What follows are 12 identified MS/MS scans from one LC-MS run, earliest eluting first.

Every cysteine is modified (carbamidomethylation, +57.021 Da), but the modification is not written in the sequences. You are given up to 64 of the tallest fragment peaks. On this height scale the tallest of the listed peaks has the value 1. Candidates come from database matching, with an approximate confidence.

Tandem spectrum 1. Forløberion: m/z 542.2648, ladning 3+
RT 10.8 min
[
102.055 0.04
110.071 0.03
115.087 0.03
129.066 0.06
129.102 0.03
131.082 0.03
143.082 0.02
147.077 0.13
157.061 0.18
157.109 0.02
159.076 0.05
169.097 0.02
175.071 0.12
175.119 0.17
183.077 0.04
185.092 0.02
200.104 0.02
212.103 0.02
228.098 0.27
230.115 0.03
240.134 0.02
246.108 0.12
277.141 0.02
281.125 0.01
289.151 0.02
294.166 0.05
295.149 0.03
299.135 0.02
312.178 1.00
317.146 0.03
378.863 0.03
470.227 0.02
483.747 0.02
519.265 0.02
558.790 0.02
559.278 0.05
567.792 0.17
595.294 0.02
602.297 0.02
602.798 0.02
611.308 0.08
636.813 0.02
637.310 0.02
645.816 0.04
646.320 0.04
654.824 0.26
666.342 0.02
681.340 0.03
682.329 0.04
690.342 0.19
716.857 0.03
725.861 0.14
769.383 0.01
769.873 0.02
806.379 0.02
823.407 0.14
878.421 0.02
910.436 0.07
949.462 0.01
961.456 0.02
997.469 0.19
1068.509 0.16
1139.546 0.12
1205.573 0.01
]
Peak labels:
y1 +R 175.12
y2 +H 312.18
y5 +PAD 595.29
y6 +S 682.33
y9++ +AGR 483.75
y10++ +A 519.27
y11++ +P 567.79
y12++ +S 611.31
y13++ +S 654.82
y14++ +A 690.34
y15++ +A 725.86
y16++ +S 769.38
b2 +SS 175.07
b3 +A 246.11
b4 +A 317.15
y1-H2O 157.11
y2-H2O 294.17
y2-NH3 295.15
y8-NH3 878.42
y9-NH3 949.46
y11-H2O++ 558.79
y11-NH3++ 559.28
y12-H2O++ 602.30
y12-NH3++ 602.80
y13-H2O++ 645.82
y14-H2O++ 681.34
y15-H2O++ 716.86
b2-H2O 157.06
b3-H2O 228.10
b4-H2O 299.14
a2 147.08
a4 289.15
int(AA-CO) 115.09
int(AG) 129.07
int(SA-CO) 131.08
int(AA) 143.08
int(SA) 159.08
int(PA) 169.10
int(SP) 185.09
int(AAG) 200.10
int(SAA-H2O) 212.10
int(SAA) 230.12
int(PAA) 240.13
imm. H 110.07
y13-H2O++ iso1 646.32
Candidate sequences:
1. SSAASSPAAGRSPADHR	high, 99%
PTMs: none | Chemical formula: C64H105N25O25 | Error: +0.8 ppm

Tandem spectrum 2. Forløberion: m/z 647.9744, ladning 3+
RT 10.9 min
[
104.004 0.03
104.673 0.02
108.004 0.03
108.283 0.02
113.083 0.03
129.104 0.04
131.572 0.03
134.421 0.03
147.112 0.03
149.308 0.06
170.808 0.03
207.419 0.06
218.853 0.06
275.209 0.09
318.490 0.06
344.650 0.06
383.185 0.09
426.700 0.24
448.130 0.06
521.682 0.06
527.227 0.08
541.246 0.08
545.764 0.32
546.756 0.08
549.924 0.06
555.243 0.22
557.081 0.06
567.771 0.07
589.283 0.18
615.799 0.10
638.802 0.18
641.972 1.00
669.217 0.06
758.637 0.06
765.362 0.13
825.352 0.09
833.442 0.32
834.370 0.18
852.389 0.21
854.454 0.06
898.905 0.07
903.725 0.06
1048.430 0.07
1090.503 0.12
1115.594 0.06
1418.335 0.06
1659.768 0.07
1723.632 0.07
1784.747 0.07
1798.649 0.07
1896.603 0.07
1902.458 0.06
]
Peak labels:
y1 +K 147.11
y2 +K 275.21
y8 833.44
y10 +PC 1090.50
y10++ 545.76
y11++ +S 589.28
b6 765.36
b6++ 383.19
b7 +S 852.39
b7++ 426.70
b9++ +PC 555.24
b15++ 834.37
y1-H2O 129.10
b15-H2O++ 825.35
p-H2O+++ 641.97
Candidate sequences:
1. EQDRVHSPCPTSGSEKK	fairly high, 90%
PTMs: only the fixed ones | Chemical formula: C78H128N26O30S | Error: +0.2 ppm

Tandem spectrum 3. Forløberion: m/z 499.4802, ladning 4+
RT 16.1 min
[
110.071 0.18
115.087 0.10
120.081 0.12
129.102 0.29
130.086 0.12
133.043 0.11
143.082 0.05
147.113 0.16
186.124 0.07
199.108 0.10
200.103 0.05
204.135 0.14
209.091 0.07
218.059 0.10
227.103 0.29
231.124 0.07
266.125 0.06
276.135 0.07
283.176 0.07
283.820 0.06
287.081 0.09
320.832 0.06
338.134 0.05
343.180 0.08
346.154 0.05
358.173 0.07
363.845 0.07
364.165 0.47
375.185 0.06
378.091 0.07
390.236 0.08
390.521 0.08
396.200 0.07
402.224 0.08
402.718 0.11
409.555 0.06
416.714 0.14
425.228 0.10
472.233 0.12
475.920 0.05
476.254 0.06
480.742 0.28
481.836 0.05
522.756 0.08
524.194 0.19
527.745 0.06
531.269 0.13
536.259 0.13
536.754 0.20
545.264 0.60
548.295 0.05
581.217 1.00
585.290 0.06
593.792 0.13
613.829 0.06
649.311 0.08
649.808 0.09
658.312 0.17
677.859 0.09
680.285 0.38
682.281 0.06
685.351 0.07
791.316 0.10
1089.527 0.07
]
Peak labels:
y1 +K 147.11
y2 +G 204.14
y3 +C 364.17
y4 +C 524.19
y5 +G 581.22
y6 +V 680.29
b3 +PGK 283.18
b5 +HQ 548.30
b6 +H 685.35
b6++ 343.18
b7++ +F 416.71
b8++ +Q 480.74
b8+++ 320.83
b9 +E 1089.53
b9++ 545.26
b9+++ 363.85
b10++ +P 593.79
b10+++ 396.20
b11++ +E 658.31
b12+++ +V 472.23
y1-H2O 129.10
y1-NH3 130.09
y2-H2O 186.12
y3-H2O 346.15
y7-H2O 791.32
b4-H2O 402.22
b5-NH3 531.27
b9-H2O++ 536.26
b9-NH3++ 536.75
b11-H2O++ 649.31
int(EP-CO) 199.11
int(EP-H2O) 209.09
int(GC) 218.06
int(EP) 227.10
int(HQ) 266.13
int(FQ) 276.14
int(GCC) 378.09
imm. H 110.07
imm. F 120.08
imm. C(cam) 133.04
b11-H2O++ iso1 649.81
Candidate sequences:
1. PGKHQHFQEPEVGCCGK	high, 99%
PTMs: only the fixed ones | Chemical formula: C84H127N27O26S2 | Error: +1.5 ppm

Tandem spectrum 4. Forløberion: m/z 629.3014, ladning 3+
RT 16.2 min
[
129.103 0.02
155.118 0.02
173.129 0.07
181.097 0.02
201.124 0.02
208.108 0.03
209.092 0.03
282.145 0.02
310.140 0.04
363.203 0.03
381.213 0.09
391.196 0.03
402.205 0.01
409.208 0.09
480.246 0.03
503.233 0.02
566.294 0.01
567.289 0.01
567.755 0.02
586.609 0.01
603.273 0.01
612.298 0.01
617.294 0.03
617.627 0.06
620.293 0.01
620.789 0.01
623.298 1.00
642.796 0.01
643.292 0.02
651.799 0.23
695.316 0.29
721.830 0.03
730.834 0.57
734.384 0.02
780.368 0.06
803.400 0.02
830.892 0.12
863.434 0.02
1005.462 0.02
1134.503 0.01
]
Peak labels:
y6 803.40
y6++ 402.21
y8 +SD 1005.46
y8++ 503.23
y9 +E 1134.50
y9++ 567.76
y10++ +A 603.27
y11++ +P 651.80
y12++ +S 695.32
y13++ +A 730.83
y14++ +V 780.37
y15++ +T 830.89
y1-H2O 129.10
y11-H2O++ 642.80
y11-NH3++ 643.29
y13-H2O++ 721.83
b2-H2O 208.11
b2-NH3 209.09
b3-NH3 310.14
b4-NH3 409.21
b5-NH3 480.25
b6-H2O 566.29
b8-H2O 734.38
p-H2O+++ 623.30
int(TV-CO) 173.13
int(TV) 201.12
Candidate sequences:
1. QPTVASPAESDEENRQK	high, 99%
PTMs: none | Chemical formula: C76H124N24O32 | Error: +0.5 ppm

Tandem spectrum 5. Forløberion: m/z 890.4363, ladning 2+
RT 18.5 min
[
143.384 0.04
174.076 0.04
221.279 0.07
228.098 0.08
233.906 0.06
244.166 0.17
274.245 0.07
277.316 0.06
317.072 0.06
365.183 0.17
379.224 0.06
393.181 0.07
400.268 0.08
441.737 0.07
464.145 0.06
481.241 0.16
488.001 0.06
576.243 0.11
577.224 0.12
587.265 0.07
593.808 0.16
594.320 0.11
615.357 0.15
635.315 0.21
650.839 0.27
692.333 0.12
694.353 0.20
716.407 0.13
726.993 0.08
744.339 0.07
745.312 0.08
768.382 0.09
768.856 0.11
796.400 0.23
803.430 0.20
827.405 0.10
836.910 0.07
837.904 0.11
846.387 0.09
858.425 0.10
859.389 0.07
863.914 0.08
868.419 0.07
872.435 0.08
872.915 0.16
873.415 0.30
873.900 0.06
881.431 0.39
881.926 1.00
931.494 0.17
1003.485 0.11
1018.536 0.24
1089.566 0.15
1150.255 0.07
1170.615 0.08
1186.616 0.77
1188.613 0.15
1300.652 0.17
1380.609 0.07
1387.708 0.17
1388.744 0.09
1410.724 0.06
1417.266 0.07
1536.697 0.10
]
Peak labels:
y2 +PK 244.17
y3 +R 400.27
y5 +SQ 615.36
y6 +T 716.41
y7 +S 803.43
y8 +Q 931.49
y9 +S 1018.54
y10 +A 1089.57
y11 +P 1186.62
y11++ 593.81
y12 +N 1300.65
y12++ 650.84
y13 +S 1387.71
y13++ 694.35
y15++ +GF 796.40
b4 393.18
b14 1380.61
b15 +R 1536.70
b15++ 768.86
y16-H2O++ 837.90
b3-H2O 228.10
b6-H2O 576.24
b6-NH3 577.22
b8-H2O 744.34
b8-NH3 745.31
a4 365.18
p-H2O++ 881.43
p-NH3++ 881.93
Candidate sequences:
1. STGFSNPASQSTSQRPK	high, 99%
PTMs: none | Chemical formula: C73H118N24O28 | Error: +1.9 ppm

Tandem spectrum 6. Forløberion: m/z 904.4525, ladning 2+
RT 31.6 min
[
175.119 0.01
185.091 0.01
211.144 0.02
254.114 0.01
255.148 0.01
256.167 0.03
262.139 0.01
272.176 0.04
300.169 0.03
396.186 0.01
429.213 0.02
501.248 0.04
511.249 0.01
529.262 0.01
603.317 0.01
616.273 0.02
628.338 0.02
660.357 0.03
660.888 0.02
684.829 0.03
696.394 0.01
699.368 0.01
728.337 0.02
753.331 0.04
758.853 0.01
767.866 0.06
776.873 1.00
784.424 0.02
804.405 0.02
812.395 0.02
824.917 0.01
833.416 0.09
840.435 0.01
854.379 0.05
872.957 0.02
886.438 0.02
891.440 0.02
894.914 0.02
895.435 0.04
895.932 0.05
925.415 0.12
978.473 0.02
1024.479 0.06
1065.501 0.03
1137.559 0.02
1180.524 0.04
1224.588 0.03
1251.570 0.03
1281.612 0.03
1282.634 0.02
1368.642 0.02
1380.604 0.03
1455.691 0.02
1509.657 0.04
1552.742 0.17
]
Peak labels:
y1 +R 175.12
y3 +YY 501.25
y4 +D 616.27
y5 +H 753.33
y6 +T 854.38
y7 +A 925.42
y8 +V 1024.48
y9 +L 1137.56
y10 +S 1224.59
y11 +G 1281.61
y12 +S 1368.64
y12++ 684.83
y13 +S 1455.69
y13++ 728.34
y14 +P 1552.74
y14++ 776.87
y15++ +I 833.42
b3 +AAI 256.17
b9 784.42
y14-H2O++ 767.87
y15-NH3++ 824.92
p-H2O++ 895.44
p-NH3++ 895.93
int(PS) 185.09
int(IP) 211.14
int(PSSGSL) 529.26
Candidate sequences:
1. AAIPSSGSLVATHDYYR	high, 99%
PTMs: none | Chemical formula: C80H122N22O26 | Error: +0.2 ppm

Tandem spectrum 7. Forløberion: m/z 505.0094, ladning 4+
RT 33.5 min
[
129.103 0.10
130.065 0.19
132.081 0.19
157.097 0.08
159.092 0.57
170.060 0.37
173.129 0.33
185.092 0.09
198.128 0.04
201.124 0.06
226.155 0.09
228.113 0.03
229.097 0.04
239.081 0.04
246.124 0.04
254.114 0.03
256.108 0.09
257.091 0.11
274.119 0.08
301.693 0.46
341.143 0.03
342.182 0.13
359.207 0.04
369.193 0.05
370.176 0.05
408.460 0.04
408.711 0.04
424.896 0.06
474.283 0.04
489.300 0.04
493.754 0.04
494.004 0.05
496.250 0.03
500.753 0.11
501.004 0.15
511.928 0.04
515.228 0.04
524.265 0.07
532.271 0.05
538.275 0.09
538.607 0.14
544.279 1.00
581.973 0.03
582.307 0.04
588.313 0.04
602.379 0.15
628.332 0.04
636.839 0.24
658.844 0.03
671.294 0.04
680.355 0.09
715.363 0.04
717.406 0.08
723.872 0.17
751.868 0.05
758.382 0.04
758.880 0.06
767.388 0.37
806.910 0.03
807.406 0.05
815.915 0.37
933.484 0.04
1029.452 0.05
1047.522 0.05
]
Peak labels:
y4 602.38
y4++ 301.69
y5 +D 717.41
y5++ 359.21
y7 +SE 933.48
y8 +N 1047.52
y8++ 524.27
y9++ +K 588.31
y10++ +P 636.84
y10+++ 424.90
y11++ +S 680.36
y12++ +S 723.87
y13++ +S 767.39
y13+++ 511.93
y14++ +P 815.92
y14+++ 544.28
y14++++ 408.46
y15+++ +L 581.97
b2 +WS 274.12
y1-H2O 129.10
y10-NH3++ 628.33
y12-NH3++ 715.36
y13-H2O++ 758.38
y13-NH3++ 758.88
y14-H2O++ 806.91
y14-NH3++ 807.41
b2-H2O 256.11
b3-H2O 369.19
a2 246.12
p-NH3++++ 500.75
int(PS-CO) 157.10
int(SL-CO) 173.13
int(PS) 185.09
int(SL) 201.12
int(PK) 226.16
imm. W 159.09
y14++++ iso1 408.71
p-NH3++++ iso1 501.00
y15+++ iso1 582.31
Candidate sequences:
1. WSLPSSSPKNSEDLRWK	high, 99%
PTMs: none | Chemical formula: C90H137N25O28 | Error: +1.0 ppm

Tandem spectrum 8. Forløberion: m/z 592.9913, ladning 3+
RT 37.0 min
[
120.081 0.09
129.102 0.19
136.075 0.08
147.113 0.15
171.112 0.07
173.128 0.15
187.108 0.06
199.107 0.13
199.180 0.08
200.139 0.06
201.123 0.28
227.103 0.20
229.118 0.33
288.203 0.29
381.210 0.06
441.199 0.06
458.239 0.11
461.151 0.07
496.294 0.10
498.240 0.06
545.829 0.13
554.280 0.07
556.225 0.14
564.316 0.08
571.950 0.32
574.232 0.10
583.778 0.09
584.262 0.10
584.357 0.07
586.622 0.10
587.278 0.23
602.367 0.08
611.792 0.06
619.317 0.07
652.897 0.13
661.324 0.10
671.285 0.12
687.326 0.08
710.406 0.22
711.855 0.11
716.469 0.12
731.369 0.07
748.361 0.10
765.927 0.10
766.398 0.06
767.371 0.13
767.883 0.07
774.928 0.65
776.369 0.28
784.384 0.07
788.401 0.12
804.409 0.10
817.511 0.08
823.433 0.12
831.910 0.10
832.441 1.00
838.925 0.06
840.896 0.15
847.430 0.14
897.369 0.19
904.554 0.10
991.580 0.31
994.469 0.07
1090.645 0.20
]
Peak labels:
y1 +K 147.11
y7 716.47
y8 +T 817.51
y9 +S 904.55
y10 +S 991.58
y10++ 496.29
y11 +V 1090.65
y11++ 545.83
y12++ +I 602.37
y13++ +T 652.90
y14++ +D 710.41
y15++ +E 774.93
y16++ +D 832.44
b2 +ID 229.12
b5 +EDT 574.23
b6 +I 687.33
y1-H2O 129.10
y15-H2O++ 765.93
y16-H2O++ 823.43
b5-H2O 556.23
a2 201.12
int(VS) 187.11
int(DEDT) 461.15
Candidate sequences:
1. IDEDTIVSSTGALSLKK	high, 99%
PTMs: none | Chemical formula: C76H133N19O29 | Error: +0.2 ppm

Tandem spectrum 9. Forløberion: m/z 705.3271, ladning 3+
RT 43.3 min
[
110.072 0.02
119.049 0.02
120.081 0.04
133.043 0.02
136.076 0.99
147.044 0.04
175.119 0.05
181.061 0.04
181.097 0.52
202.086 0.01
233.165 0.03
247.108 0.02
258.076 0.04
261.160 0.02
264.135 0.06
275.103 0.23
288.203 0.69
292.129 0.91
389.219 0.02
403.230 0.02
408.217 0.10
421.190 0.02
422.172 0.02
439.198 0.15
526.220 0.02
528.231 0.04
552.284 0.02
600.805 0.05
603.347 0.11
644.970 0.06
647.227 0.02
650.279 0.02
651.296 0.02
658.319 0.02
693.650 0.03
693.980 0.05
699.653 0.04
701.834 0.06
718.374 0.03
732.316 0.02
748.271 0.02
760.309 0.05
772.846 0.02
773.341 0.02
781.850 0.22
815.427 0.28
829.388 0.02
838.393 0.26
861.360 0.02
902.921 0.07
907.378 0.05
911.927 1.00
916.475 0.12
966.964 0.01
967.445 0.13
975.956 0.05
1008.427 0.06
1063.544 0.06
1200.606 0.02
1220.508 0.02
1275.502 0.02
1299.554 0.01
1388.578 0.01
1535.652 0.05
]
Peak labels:
y1 +R 175.12
y2 +I 288.20
y3 +D 403.23
y5 +SL 603.35
y6 +D 718.37
y7 +P 815.43
y7++ 408.22
y8 +T 916.48
y9 +F 1063.54
y10 +H 1200.61
y10++ 600.81
y11++ +D 658.32
y12++ +S 701.83
y13++ +C 781.85
y14++ +L 838.39
y15++ +F 911.93
y16++ +Q 975.96
b2 +YQ 292.13
b3 +F 439.20
b4 +L 552.28
b8++ 526.22
b10 +FT 1299.55
b10++ 650.28
y13-H2O++ 772.85
y13-NH3++ 773.34
y14-H2O++ 829.39
y15-H2O++ 902.92
y16-NH3++ 967.45
b2-NH3 275.10
b3-H2O 421.19
b3-NH3 422.17
a2 264.14
p-NH3+++ 699.65
int(FL-CO) 233.17
int(FL) 261.16
int(QFL) 389.22
int(PDSLD) 528.23
imm. H 110.07
imm. F 120.08
imm. C(cam) 133.04
imm. Y 136.08
Candidate sequences:
1. YQFLCSDHFTPDSLDIR	high, 99%
PTMs: only the fixed ones | Chemical formula: C94H136N24O30S | Error: +0.9 ppm

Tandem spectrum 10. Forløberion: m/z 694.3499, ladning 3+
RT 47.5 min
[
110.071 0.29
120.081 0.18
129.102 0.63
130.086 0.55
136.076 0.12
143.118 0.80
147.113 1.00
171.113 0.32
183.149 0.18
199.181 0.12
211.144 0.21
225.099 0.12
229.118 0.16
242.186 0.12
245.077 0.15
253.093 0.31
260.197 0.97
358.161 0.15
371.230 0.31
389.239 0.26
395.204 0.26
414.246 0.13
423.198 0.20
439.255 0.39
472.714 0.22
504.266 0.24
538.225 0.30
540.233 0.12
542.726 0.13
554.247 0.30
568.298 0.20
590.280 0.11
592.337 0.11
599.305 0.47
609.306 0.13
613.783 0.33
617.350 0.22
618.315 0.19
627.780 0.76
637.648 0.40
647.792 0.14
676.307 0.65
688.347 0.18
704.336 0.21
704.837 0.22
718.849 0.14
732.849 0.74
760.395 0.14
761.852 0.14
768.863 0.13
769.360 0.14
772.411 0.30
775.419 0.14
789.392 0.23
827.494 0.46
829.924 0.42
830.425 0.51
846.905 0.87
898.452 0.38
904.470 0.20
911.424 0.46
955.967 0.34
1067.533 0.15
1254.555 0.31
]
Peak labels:
y1 +K 147.11
y2 +L 260.20
y3 +E 389.24
y4 +D 504.27
y5 +I 617.35
y7 +PI 827.49
y7++ 414.25
y12++ 772.41
y13++ +D 829.92
y14++ +H 898.45
y14+++ 599.31
y15++ +D 955.97
y15+++ 637.65
b2 +GL 171.11
b4 +DH 423.20
b5 +D 538.23
b8++ +YSR 472.71
b9++ +Y 554.25
b10 +F 1254.56
b10++ 627.78
b11++ +P 676.31
b12++ +I 732.85
b13++ +I 789.39
b14++ +D 846.91
b15++ +E 911.42
y1-H2O 129.10
y1-NH3 130.09
y2-H2O 242.19
y3-H2O 371.23
a2 143.12
a4 395.20
p-H2O+++ 688.35
int(PI-CO) 183.15
int(PI) 211.14
int(DH-CO) 225.10
int(LD) 229.12
int(DE) 245.08
int(DH) 253.09
int(IDE) 358.16
int(PIID) 439.26
int(PIIDE) 568.30
imm. H 110.07
imm. F 120.08
imm. Y 136.08
y13++ iso1 830.43
Candidate sequences:
1. GLDHDYSRYFPIIDELK	high, 99%
PTMs: none | Chemical formula: C96H141N23O29 | Error: +0.6 ppm

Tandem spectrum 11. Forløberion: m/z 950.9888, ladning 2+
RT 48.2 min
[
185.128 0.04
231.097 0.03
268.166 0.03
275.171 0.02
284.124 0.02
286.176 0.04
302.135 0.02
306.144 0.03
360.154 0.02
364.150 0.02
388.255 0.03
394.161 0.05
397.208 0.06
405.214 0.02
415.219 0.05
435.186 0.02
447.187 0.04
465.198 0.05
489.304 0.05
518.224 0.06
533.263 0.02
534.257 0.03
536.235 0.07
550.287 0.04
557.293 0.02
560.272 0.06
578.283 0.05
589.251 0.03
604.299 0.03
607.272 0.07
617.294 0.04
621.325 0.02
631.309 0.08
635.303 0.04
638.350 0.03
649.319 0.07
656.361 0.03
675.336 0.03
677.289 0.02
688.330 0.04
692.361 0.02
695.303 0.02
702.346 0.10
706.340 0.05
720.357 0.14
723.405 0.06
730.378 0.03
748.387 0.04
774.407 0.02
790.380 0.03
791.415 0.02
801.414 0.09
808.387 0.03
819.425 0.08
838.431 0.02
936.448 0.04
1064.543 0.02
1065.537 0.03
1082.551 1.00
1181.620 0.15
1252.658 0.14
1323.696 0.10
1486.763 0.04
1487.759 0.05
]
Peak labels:
y2 +QK 275.17
y3 +L 388.26
y4 +T 489.30
y6 +SF 723.41
y7 +D 838.43
y9 +PF 1082.55
y10 +V 1181.62
y11 +A 1252.66
y12 +A 1323.70
y13 +Y 1486.76
b2 +LA 185.13
b3 +T 286.18
b4 +E 415.22
b5 +Y 578.28
b6 +A 649.32
b7 +A 720.36
b8 +V 819.43
y9-H2O 1064.54
y9-NH3++ 533.26
b3-H2O 268.17
b4-H2O 397.21
b5-H2O 560.27
b6-H2O 631.31
b7-H2O 702.35
b8-H2O 801.41
a5 550.29
a6 621.33
a7 692.36
int(TE) 231.10
int(ATE-H2O) 284.12
int(ATE) 302.14
int(YAA) 306.14
int(PFD) 360.15
int(EYA) 364.15
int(TEY) 394.16
int(YAAV) 405.21
int(EYAA) 435.19
int(PFDS) 447.19
int(ATEY) 465.20
int(PFDSFT) 695.30
y13 iso1 1487.76
Candidate sequences:
1. LATEYAAVPFDSFTLQK	high, 99%
PTMs: none | Chemical formula: C89H133N19O27 | Error: +0.6 ppm

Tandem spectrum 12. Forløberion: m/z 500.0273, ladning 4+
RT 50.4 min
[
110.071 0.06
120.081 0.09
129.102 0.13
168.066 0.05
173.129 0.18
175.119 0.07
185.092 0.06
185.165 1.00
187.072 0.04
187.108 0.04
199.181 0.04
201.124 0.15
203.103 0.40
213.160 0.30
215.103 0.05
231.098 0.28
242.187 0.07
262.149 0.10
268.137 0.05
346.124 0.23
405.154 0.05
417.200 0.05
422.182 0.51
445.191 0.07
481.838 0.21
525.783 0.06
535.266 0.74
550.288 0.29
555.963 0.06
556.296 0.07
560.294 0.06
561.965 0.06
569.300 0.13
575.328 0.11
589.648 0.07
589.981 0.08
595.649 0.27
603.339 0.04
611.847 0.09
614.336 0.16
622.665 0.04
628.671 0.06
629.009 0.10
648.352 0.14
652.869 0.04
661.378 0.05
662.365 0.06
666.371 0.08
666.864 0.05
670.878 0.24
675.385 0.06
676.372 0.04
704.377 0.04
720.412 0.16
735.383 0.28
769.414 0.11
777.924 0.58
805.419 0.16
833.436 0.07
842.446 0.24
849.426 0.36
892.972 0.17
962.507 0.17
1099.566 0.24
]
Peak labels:
y1 +R 175.12
y2 +S 262.15
y3 +C 422.18
y4 +L 535.27
y4++ 268.14
y5 +L 648.35
y6 +S 735.38
y7 +N 849.43
y8 +I 962.51
y9 +H 1099.57
y9++ 550.29
y10++ +K 614.34
y11++ +L 670.88
y12++ +V 720.41
y13++ +D 777.92
y14++ +E 842.45
y14+++ 561.97
y15++ +T 892.97
y15+++ 595.65
y16+++ +V 628.67
b2 +LV 213.16
y3-NH3 405.15
y11-NH3++ 662.37
y13-NH3++ 769.41
y14-H2O++ 833.44
b12-H2O++ 666.37
b12-NH3++ 666.86
a2 185.17
int(VT-CO) 173.13
int(DV-CO) 187.11
int(VT) 201.12
int(TE-CO) 203.10
int(DV) 215.10
int(TE) 231.10
int(LK) 242.19
int(TED) 346.12
int(VTED) 445.19
imm. H 110.07
y16+++ iso1 629.01
Candidate sequences:
1. LVTEDVLKHINSLLCSR	high, 99%
PTMs: only the fixed ones | Chemical formula: C86H149N25O27S | Error: +1.3 ppm

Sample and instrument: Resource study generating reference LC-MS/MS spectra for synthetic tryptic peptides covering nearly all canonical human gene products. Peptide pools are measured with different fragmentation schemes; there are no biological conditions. Sample details: run type: standard. Fragmented by HCD. Source: synthetic peptides.